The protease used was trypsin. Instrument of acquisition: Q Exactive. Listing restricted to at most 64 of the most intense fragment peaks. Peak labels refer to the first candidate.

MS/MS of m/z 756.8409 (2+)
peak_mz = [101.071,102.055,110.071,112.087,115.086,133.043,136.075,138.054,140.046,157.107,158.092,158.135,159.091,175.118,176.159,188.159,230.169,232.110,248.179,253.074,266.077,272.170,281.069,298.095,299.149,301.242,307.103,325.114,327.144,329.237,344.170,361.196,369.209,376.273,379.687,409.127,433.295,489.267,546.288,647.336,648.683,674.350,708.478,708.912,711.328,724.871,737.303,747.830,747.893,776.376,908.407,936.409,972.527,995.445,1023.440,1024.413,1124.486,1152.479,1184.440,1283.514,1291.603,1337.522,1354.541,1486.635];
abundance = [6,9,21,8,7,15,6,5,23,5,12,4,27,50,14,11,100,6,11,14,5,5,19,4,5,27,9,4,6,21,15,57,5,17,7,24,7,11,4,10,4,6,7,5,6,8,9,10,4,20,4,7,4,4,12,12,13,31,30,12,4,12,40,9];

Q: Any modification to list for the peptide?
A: Yes. Modification list: a TMT 6/10/11-plex tag on the N-terminus, carbamidomethylation on C2 and carbamidomethylation on C6.

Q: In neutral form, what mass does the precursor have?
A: The value is 1511.667 Da, the product of (m/z − 1.00728) and 2.

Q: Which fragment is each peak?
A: 102.055 [imm(E)]; 112.087 [imm(R-NH3)]; 133.043 [imm(C(cam))]; 157.107 [y1-H2O]; 158.092 [y1-NH3]; 159.091 [imm(W)]; 175.118 [y1]; 230.169 [whole tag]; 301.242 [a1]; 329.237 [b1]; 344.170 [y2-NH3]; 361.196 [y2]; 489.267 [b2]; 546.288 [b3]; 647.336 [b4]; 737.303 [y5]; 747.830 [precursor-H2O^2]; 776.376 [b5]; 908.407 [a6]; 936.409 [b6]; 995.445 [a7]; 1023.440 [b7]; 1024.413 [y8]; 1124.486 [a8]; 1152.479 [b8]; 1184.440 [y9]

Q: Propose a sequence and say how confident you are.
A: [+229.1629]-VC[+57.0215]GTEC[+57.0215]SEWR
Match confidence: near certain
Also possible: nothing close

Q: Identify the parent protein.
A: Uncharacterized protein (NEMVEDRAFT_v1g245639, A7SJD5), residues 635 to 644.

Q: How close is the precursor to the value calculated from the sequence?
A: Error in ppm: -1.8 (calculated m/z 756.8423).

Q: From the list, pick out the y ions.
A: y1, y2, y5, y8 and y9.

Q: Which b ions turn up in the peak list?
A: b1, b2, b3, b4, b5, b6, b7 and b8.